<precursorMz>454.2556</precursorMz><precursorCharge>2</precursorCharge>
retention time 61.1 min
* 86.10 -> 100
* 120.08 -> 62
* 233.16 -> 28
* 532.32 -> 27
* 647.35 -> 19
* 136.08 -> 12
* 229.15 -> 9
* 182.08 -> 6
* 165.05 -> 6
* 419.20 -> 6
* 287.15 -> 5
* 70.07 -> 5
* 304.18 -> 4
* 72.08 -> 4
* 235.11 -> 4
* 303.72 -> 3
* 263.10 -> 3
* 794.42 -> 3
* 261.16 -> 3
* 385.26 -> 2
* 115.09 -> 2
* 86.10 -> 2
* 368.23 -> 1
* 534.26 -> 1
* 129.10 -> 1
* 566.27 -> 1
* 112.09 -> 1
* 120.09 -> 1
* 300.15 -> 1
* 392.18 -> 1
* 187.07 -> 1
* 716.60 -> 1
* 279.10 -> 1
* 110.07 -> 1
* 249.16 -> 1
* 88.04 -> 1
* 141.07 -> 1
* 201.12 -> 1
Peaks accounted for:
- 86.10: imm(L/I)
- 120.08: imm(F)
- 233.16: a2
- 532.32: y4
- 647.35: y5
- 229.15: y2
- 70.07: imm(P)
- 304.18: internal FR
- 235.11: internal FD-CO
- 263.10: internal FD
- 794.42: y6
- 261.16: b2
- 385.26: y3
- 368.23: y3-NH3
- 566.27: internal FDFR
- 112.09: imm(R-NH3)
- 88.04: imm(D)
Candidates, best first: {"LFDFRPL": "98%"}
Elemental formula: C45H66N10O10 | Theoretical neutral mass: 906.4963 Da | Error: +0.3 ppm | Matched intensity: 82% | Bond coverage: 5 of 6 | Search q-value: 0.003 | Specificity: one end was not made by the enzyme | Order not shown by the fragments: P6-L7

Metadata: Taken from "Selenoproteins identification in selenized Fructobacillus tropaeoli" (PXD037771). Sample source (organism): Fructobacillus tropaeoli. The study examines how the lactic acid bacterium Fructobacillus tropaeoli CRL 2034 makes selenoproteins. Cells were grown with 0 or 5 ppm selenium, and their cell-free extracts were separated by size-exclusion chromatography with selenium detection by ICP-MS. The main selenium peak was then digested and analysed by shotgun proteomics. Conditions of this sample: strain: CRL 2034; material: cell-free extract; medium: MRSf; time: 24 h growth; extract: size-exclusion chromatography selenium peak fraction, trypsin digest. Protease: trypsin. Data were collected with HCD fragmentation on Q Exactive HF.